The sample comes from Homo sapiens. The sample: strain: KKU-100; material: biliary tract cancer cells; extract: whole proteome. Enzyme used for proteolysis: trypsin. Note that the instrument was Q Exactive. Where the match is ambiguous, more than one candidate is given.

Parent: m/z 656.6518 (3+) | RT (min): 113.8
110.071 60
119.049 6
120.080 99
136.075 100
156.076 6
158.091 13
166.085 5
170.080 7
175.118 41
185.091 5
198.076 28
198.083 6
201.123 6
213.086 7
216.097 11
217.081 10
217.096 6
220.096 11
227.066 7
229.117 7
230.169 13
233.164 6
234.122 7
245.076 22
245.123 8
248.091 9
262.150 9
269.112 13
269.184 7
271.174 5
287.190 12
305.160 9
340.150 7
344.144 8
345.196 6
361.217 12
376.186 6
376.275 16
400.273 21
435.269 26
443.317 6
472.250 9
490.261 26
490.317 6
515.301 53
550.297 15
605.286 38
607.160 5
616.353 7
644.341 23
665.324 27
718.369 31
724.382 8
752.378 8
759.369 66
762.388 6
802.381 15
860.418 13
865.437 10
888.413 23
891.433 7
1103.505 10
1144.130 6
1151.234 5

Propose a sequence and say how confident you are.
(+229.16)-GLDEDETNFLDEVSR (confidence 0.99)

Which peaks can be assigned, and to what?
immonium F 120.080 | y1-NH3+ 158.091 | y1+ 175.118 | int. LD-CO 201.123 | int. TN 216.097 | int. DE-CO 217.081 | int. DE-H2O 227.066 | int. LD 229.117 | tag ion 230.169 | int. DE 245.076 | y2-NH3+ 245.123 | y2+ 262.150 | b1+ 287.190 | int. DEV 344.144 | y3+ 361.217 | int. FLD 376.186 | b2+ 400.273 | y4-H2O+ 472.250 | y4+ 490.261 | b3+ 515.301 | y5+ 605.286 | b4+ 644.341 | y6+ 718.369 | b5+ 759.369 | a6+ 860.418 | y7+ 865.437 | b6+ 888.413 | b8+ 1103.505

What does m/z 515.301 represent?
The ion b3+ gives the peak at m/z 515.301; it corresponds to the first 3 residues (GLD), charge 1+.

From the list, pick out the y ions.
y1, y2, y3, y4, y5, y6 and y7.

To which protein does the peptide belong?
PSME3-interacting protein (PSME3IP1, Q9GZU8), residues 81 to 95.

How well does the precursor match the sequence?
The expected m/z is 656.6514, making the error +0.7 ppm.